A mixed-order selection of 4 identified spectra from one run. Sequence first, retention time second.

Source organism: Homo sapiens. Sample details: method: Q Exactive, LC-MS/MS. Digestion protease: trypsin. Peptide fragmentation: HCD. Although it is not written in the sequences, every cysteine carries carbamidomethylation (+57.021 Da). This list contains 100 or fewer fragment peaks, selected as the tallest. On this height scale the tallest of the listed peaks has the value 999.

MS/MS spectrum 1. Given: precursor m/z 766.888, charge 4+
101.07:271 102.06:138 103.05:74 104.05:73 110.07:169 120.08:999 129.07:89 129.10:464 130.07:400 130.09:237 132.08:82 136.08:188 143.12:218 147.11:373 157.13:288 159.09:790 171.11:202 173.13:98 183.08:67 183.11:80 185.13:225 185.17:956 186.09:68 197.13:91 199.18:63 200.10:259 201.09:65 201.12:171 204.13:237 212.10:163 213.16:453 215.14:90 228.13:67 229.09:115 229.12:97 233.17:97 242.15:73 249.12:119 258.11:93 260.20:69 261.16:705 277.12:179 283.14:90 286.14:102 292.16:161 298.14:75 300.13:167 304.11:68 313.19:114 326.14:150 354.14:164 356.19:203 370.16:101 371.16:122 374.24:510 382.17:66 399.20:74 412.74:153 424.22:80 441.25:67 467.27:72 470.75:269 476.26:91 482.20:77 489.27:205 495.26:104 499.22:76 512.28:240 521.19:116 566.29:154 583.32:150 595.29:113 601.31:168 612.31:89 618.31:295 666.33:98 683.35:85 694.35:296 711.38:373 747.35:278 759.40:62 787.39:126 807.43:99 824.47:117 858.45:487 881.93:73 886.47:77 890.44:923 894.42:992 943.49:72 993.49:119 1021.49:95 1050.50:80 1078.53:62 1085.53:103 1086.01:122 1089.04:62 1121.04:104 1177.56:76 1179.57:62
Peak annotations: imm(Q) 101.07; imm(E) 102.06; imm(M) 104.05; imm(F) 120.08; y1-H2O 129.10; y1-NH3 130.09; internal IG-CO 143.12; y1 147.11; internal LA-CO 157.13; imm(W) 159.09; internal IG 171.11; internal VT-CO 173.13; internal VT-H2O 183.11; internal LA 185.13; a2 185.17; internal NA 186.09; internal AQ 200.10; internal VT 201.12; y2 204.13; b2 213.16; internal IGG 228.13; internal GGN 229.09; internal DI 229.12; internal QL 242.15; internal FE-CO 249.12; y3 261.16; internal FE 277.12; internal DIG 286.14; internal GGNA 300.13; internal AQL 313.19; y4 374.24; b5-NH3 424.22; b5 441.25; y5 489.27; b6-NH3 495.26; b6 512.28; internal FEED 521.19; b7-NH3 566.29; b7 583.32; internal PRVTM[Oxidation] 601.31; y6 618.31; b8-NH3 694.35; b8 711.38; y7 747.35; internal PRVTM[Oxidation]W 787.39; b9 824.47; y15-CH4SO++ 858.45; y15-NH3++ 881.93; y15++ 890.44; y8 894.42; b18++ 943.49; y9 993.49; y17++ 1021.49; y18++ 1085.53; y19-CH4SO++ 1089.04; y19++ 1121.04; y10 1179.57
Interpretation: IVGGNAAQLAQFDPRVTM[Oxidation]WVFEEDIGGK (very high, 99%)
Recorded at 207.6 min

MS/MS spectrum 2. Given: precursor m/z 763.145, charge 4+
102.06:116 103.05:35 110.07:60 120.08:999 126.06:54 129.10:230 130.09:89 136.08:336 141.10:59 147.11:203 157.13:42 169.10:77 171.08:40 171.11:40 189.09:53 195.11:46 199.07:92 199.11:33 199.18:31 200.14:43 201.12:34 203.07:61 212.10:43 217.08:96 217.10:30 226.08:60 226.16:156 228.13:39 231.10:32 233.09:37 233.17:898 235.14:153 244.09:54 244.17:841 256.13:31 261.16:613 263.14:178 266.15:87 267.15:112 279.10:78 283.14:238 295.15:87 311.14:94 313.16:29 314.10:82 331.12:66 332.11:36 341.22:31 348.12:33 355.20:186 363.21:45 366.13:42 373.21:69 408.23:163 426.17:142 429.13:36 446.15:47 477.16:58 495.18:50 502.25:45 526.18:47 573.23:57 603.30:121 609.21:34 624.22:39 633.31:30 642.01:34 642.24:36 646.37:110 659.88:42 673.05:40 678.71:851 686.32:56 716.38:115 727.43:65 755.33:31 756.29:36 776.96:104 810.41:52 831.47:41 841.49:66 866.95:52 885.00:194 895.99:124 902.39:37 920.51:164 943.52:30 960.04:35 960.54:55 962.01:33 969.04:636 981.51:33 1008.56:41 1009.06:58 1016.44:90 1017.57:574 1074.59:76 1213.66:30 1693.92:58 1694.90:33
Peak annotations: imm(E) 102.06; imm(F) 120.08; y1-H2O 129.10; y1-NH3 130.09; imm(Y) 136.08; internal PA-CO 141.10; y1 147.11; internal PA 169.10; internal SE-CO 189.09; internal PP 195.11; internal SE-H2O 199.07; internal NI-CO 200.14; internal DS 203.07; internal NP 212.10; internal SE 217.08; internal EN-H2O 226.08; y2-H2O 226.16; internal NI 228.13; internal TE 231.10; a2 233.17; internal EN 244.09; y2 244.17; internal PAS 256.13; b2 261.16; internal PPA 266.15; internal FF-CO 267.15; internal YD 279.10; internal FY-CO 283.14; internal FF 295.15; internal FY 311.14; internal SEN 331.12; internal NIL 341.22; internal YDS-H2O 348.12; y3-H2O 355.20; internal YDS 366.13; y3 373.21; b3 408.23; internal FYD 426.17; internal DSEN 446.15; y4 502.25; internal FFYD 573.23; y5 603.30; y17+++ 646.37; y18+++ 678.71; b5 686.32; y6 716.38; y12++ 727.43; b6-H2O 755.33; y13++ 776.96; y15++ 885.00; b7 902.39; y16++ 920.51; y8 943.52; y17-H2O++ 960.04; y17-NH3++ 960.54; y17++ 969.04; y18-H2O++ 1008.56; y18-NH3++ 1009.06; b8 1016.44; y18++ 1017.57; y19++ 1074.59
Interpretation: IFFYDSENPPASEVLRIQNILTEEPK (very high, 99%)
Recorded at 208.6 min

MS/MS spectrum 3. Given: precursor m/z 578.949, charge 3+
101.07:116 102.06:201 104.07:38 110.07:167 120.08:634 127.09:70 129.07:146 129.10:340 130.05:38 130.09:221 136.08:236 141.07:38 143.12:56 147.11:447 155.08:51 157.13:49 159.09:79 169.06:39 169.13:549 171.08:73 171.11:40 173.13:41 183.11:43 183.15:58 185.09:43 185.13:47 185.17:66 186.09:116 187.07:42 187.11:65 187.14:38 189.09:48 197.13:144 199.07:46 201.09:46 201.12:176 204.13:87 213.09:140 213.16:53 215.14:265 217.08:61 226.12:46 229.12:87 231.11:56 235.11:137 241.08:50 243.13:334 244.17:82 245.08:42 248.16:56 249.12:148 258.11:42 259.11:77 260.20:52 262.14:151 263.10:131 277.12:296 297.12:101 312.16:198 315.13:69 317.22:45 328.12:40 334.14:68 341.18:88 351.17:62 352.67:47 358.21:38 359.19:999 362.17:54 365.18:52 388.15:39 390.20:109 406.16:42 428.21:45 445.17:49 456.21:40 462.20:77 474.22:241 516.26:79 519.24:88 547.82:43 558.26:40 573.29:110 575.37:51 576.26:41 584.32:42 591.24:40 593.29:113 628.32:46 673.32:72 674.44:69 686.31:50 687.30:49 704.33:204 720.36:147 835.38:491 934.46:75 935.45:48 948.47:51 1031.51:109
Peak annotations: imm(Q) 101.07; imm(E) 102.06; imm(F) 120.08; y1-H2O 129.10; y1-NH3 130.09; y1 147.11; internal EG-H2O 169.06; internal PV-CO 169.13; internal DP-CO 185.09; internal GQ 186.09; internal EG 187.07; internal PV 197.13; internal DP 213.09; a2 215.14; internal QP 226.12; internal DF-CO 235.11; b2 243.13; internal EF-CO 249.12; y2 262.14; internal DF 263.10; internal EF 277.12; internal EGQ-H2O 297.12; internal PVD 312.16; internal EGQ 315.13; internal DPN[Deamidated] 328.12; internal FEG 334.14; y3-H2O 341.18; y3 359.19; internal VDF 362.17; internal EFE-H2O 388.15; b3 390.20; internal EFE 406.16; y4-H2O 456.21; internal FEGQ 462.20; y4 474.22; y9++ 516.26; y5 573.29; b5 576.26; y12++ 673.32; b6-H2O 686.31; b6-NH3 687.30; b6 704.33; y6 720.36; y7 835.38; y8 934.46; y9 1031.51
Interpretation: IEFEGQPVDFVDPN[Deamidated]K (very high, 99%)
Recorded at 147.7 min

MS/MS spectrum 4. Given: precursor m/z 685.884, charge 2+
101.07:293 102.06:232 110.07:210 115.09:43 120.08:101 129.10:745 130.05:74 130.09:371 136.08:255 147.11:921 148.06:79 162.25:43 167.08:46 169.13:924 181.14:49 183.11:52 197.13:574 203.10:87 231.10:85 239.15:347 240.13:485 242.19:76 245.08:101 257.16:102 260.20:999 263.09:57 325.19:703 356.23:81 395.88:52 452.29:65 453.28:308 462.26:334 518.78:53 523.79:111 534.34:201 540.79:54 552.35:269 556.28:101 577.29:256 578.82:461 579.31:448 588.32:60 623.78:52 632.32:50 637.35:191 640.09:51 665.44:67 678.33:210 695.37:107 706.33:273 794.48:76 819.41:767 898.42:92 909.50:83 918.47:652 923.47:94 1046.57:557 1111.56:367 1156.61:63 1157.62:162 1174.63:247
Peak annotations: imm(Q) 101.07; imm(E) 102.06; y1-H2O 129.10; y1-NH3 130.09; y1 147.11; a2 169.13; b2 197.13; y2-H2O 242.19; internal ED 245.08; internal QK 257.16; y2 260.20; b3 325.19; internal VQK 356.23; b4 453.28; y4 462.26; y9++ 523.79; b5-H2O 534.34; b5 552.35; b10++ 556.28; y5 577.29; y10-H2O++ 578.82; y10-NH3++ 579.31; y11++ 637.35; b6 665.44; y6 706.33; b7 794.48; y7 819.41; b8 909.50; y8 918.47; y9 1046.57; b10 1111.56; y10-H2O 1156.61; y10 1174.63
Interpretation: PVQKVLEDSDLK (very high, 99%)
Recorded at 71.7 min